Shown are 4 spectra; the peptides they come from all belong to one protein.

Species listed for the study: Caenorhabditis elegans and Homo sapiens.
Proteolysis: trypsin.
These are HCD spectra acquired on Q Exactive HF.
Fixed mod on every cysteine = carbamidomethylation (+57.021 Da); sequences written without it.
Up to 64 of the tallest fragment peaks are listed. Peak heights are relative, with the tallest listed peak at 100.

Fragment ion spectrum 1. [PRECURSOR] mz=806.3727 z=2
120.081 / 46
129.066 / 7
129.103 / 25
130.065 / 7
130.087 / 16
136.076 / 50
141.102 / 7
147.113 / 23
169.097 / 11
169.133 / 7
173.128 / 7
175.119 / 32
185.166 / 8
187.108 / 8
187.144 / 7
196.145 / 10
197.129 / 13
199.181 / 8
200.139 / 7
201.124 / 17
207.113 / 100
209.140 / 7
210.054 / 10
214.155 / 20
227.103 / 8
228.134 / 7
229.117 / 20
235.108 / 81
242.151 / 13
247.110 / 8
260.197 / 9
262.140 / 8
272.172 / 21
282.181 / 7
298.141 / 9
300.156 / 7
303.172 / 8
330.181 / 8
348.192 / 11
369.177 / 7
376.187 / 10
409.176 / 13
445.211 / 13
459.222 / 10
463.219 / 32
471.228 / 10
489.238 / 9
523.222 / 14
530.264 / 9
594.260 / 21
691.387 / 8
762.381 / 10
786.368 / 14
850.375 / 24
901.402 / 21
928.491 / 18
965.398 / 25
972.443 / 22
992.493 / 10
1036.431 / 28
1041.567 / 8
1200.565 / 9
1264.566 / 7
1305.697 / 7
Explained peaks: 147.113 = y(1), 262.140 = y(2), 409.176 = y(3), 523.222 = y(4), 594.260 = y(5), 850.375 = y(8), 965.398 = y(9), 1036.431 = y(10), 1264.566 = y(12), 235.108 = b(2), 348.192 = b(3), 463.219 = b(4), 762.381 = b(7), 129.103 = y(1)-18, 130.087 = y(1)-17, 459.222 = y(4)-64, 901.402 = y(9)-64, 972.443 = y(10)-64, 330.181 = b(3)-18, 445.211 = b(4)-18, 207.113 = a(2), 129.066 = int(GA), 201.124 = int(LD-28), 229.117 = int(LD), 300.156 = int(DLA), 376.187 = int(FLD), 120.081 = imm. F
Candidate peptides:
1. SFLDLADGAQANM[Oxidation]DK 99%

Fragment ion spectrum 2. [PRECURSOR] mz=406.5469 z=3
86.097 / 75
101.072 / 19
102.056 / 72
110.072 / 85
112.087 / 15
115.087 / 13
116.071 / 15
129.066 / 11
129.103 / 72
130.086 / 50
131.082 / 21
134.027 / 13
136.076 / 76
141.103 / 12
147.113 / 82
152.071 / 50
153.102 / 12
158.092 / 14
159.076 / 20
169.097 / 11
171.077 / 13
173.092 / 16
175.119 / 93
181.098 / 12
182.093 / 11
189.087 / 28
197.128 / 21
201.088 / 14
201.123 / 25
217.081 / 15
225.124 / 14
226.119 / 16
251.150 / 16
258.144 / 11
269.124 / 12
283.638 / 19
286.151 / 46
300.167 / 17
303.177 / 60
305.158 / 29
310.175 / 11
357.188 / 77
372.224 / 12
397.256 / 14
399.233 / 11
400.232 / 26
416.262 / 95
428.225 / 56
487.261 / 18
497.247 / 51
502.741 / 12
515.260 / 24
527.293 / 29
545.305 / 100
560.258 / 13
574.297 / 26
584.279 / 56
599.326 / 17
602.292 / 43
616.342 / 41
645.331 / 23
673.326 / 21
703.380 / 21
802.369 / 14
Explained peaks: 175.119 = y(1), 303.177 = y(2), 416.262 = y(3), 545.305 = y(4), 616.342 = y(5), 703.380 = y(6), 357.188 = b(3), 428.225 = b(4), 515.260 = b(5), 602.292 = b(6), 673.326 = b(7), 802.369 = b(8), 158.092 = y(1)-17, 286.151 = y(2)-17, 399.233 = y(3)-17, 527.293 = y(4)-18, 497.247 = b(5)-18, 584.279 = b(6)-18, 400.232 = a(4), 487.261 = a(5), 574.297 = a(6), 645.331 = a(7), 131.082 = int(AS-28), 159.076 = int(AS), 173.092 = int(AE-28), 201.088 = int(AE), 86.097 = imm. L/I, 101.072 = imm. Q, 102.056 = imm. E, 112.087 = imm. R-17
Candidate peptides:
1. RAEASSAELQR 99%

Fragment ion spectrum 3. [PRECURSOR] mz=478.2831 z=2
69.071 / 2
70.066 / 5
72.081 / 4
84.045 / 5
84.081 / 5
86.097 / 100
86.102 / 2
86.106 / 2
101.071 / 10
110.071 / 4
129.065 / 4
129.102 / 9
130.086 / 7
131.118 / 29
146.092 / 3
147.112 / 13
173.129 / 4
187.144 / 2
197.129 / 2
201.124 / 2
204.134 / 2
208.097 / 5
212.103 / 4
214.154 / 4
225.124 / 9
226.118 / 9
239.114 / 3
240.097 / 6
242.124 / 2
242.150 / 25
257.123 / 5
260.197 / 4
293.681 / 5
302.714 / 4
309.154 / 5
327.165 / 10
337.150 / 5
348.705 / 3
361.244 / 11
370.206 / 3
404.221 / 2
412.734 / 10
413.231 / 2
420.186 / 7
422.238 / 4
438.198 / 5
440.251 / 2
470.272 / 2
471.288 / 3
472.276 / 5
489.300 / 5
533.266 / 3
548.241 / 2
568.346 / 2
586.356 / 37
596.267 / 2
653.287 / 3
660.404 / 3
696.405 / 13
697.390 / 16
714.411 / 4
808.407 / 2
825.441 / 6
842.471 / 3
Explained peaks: 147.112 = y(1), 260.197 = y(2), 361.244 = y(3), 489.300 = y(4), 586.356 = y(5), 293.681 = y(5)(2+), 714.411 = y(6), 842.471 = y(7), 242.150 = b(2), 370.206 = b(3), 129.102 = y(1)-18, 130.086 = y(1)-17, 471.288 = y(4)-18, 472.276 = y(4)-17, 568.346 = y(5)-18, 696.405 = y(6)-18, 697.390 = y(6)-17, 348.705 = y(6)-18(2+), 825.441 = y(7)-17, 412.734 = y(7)-18(2+), 413.231 = y(7)-17(2+), 225.124 = b(2)-17, 214.154 = a(2), 226.118 = int(QP), 257.123 = int(QQ), 309.154 = int(PQT-18), 327.165 = int(PQT), 440.251 = int(PQTI), 70.066 = imm. P, 84.045 = imm. Q-17, 84.081 = imm. K-17, 86.097 = imm. L/I, 101.071 = imm. Q
Candidate peptides:
1. IQQPQTIK 99%

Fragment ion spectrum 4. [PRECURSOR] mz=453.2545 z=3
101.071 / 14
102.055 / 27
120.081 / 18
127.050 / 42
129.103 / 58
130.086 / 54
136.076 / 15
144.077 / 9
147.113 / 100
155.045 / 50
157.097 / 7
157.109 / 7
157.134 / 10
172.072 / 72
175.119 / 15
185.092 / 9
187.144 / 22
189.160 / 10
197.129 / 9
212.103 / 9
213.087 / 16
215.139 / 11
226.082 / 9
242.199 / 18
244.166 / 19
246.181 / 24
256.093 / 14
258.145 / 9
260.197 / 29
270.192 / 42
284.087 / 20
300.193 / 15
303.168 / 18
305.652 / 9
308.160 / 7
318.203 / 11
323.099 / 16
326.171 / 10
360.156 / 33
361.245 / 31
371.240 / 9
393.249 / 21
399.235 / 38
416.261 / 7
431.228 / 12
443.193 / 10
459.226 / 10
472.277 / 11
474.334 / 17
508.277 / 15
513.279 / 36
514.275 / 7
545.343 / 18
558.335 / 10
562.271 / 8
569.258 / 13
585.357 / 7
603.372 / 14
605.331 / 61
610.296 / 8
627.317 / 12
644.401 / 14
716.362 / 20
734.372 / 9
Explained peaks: 147.113 = y(1), 260.197 = y(2), 361.245 = y(3), 603.372 = y(5), 270.192 = b(2), 399.235 = b(3), 513.279 = b(4), 627.317 = b(5), 129.103 = y(1)-18, 130.086 = y(1)-17, 585.357 = y(5)-18, 610.296 = b(5)-17, 305.652 = b(5)-17(2+), 242.199 = a(2), 371.240 = a(3), 101.071 = imm. Q, 102.055 = imm. E
Candidate peptides:
1. RIENNQELTLK 99%
Probable second peptide in the scan: GNEPDFVK [z=2] - 172.072 = b(2), 246.181 = y(2), 393.249 = y(3), 508.277 = y(4), 605.331 = y(5), 734.372 = y(6)

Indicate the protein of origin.
ZZ-type domain-containing protein (sqst-1, Q22436, Caenorhabditis elegans).

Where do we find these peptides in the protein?
RIENNQELTLK (127-137), IQQPQTIK (253-260), SFLDLADGAQANMDK (352-366), RAEASSAELQR (461-471).

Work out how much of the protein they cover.
Residues covered: 45; residues in the protein: 693; coverage: 6%.